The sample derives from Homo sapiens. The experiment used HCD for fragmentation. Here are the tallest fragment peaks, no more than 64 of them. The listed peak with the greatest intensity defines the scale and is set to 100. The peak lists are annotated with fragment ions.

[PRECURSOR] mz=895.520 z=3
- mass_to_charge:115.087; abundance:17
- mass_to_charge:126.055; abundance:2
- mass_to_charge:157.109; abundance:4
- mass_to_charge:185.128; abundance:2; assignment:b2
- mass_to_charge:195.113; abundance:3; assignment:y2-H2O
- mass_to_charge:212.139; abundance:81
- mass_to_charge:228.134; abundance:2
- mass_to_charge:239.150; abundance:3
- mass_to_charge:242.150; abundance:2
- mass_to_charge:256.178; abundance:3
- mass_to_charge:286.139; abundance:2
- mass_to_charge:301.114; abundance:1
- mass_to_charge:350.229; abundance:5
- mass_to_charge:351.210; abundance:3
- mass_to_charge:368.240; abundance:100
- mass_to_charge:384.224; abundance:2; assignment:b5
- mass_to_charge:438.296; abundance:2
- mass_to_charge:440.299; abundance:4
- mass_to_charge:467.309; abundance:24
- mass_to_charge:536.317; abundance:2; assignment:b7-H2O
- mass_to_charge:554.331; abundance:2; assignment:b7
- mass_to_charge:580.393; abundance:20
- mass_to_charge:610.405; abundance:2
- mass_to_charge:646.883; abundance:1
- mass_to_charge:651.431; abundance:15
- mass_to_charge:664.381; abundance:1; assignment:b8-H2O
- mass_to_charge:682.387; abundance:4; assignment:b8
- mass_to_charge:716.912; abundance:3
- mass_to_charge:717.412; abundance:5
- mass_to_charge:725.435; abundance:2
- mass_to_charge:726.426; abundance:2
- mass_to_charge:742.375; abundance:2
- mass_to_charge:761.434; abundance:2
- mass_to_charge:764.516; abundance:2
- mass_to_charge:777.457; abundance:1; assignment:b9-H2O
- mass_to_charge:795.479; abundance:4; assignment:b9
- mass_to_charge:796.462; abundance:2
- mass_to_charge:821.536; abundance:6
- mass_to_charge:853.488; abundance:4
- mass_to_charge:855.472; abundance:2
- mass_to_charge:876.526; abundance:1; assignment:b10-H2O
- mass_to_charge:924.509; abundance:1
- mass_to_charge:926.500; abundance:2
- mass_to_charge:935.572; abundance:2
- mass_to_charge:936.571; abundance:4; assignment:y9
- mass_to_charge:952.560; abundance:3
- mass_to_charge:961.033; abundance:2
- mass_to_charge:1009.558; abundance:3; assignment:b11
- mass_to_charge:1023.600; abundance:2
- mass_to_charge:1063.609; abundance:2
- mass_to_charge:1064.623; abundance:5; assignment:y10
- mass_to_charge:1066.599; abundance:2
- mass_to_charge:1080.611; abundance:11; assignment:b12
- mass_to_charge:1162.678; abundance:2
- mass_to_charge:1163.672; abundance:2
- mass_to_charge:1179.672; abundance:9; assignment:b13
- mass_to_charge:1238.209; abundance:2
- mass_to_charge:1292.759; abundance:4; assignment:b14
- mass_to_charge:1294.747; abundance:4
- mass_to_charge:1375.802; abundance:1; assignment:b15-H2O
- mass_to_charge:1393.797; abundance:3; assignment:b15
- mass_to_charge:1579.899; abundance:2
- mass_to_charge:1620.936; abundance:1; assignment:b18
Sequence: LAAGAGLQLVDAVLTGAVQNGLALVRPP
Confidence: high, 90%
Molecular formula: C120H206N34O35; Calculated monoisotopic mass: 2683.5385 Da; Matched intensity: 15%; Cleavages seen: 12 of 27; Protein: Polyamine deacetylase HDAC10 (HDAC10, Q969S8); Residues: 105-132; Observed mass: 2683.538 Da